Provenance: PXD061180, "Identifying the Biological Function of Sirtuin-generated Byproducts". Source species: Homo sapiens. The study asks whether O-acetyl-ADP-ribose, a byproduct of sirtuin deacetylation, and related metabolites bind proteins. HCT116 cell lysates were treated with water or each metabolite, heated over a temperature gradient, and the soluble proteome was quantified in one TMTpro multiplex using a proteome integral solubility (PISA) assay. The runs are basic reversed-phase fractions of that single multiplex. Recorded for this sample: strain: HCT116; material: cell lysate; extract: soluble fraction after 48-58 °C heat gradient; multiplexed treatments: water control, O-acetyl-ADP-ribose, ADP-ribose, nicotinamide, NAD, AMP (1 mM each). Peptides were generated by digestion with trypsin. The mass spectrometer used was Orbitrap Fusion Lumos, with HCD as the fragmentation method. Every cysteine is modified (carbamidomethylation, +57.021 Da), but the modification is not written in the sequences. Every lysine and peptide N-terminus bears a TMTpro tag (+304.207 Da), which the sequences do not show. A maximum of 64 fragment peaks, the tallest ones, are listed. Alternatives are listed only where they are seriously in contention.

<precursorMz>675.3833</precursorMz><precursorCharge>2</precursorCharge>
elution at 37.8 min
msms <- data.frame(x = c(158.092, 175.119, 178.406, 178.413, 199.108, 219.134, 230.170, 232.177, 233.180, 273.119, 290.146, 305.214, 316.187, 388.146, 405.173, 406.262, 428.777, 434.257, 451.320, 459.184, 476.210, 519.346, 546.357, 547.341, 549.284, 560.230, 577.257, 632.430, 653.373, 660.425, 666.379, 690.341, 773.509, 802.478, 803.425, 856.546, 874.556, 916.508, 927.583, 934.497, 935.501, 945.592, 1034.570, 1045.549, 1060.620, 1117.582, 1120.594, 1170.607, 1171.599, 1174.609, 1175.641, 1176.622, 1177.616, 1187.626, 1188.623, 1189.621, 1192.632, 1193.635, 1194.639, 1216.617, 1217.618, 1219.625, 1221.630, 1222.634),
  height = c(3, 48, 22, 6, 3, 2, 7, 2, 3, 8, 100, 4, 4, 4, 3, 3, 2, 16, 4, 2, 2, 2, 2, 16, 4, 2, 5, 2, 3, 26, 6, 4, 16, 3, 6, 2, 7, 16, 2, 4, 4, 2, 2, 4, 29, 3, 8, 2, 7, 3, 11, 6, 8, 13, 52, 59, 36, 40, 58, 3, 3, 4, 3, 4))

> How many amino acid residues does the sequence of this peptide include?
9 residues long.

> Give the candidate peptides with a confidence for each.
1. Q(+0.98)LLLTADDR, 99%

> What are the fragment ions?
y(1)+ 175.12; y(2)+ 290.15; y(3)+ 405.17; y(4)+ 476.21; y(5)+ 577.26; y(6)+ 690.34; y(7)+ 803.43; y(8)+ 916.51; b(1)+ 434.26; b(2)+ 547.34; b(3)+ 660.43; b(4)+ 773.51; b(5)+ 874.56; b(6)+ 945.59; b(7)+ 1060.62; b(8)+ 1175.64; y(1)-NH3+ 158.09; y(2)-NH3+ 273.12; y(3)-NH3+ 388.15; y(4)-NH3+ 459.18; y(5)-NH3+ 560.23; b(5)-H2O+ 856.55; b(6)-H2O+ 927.58; a(1)+ 406.26; a(2)+ 519.35; a(3)+ 632.43; prec-H2O++ 666.38; tag ion 305.21

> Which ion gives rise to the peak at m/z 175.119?
For m/z 175.119, the assignment is y(1)+: the last residue (R), charge 1+.

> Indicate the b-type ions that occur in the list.
b1, b2, b3, b4, b5, b6, b7 and b8.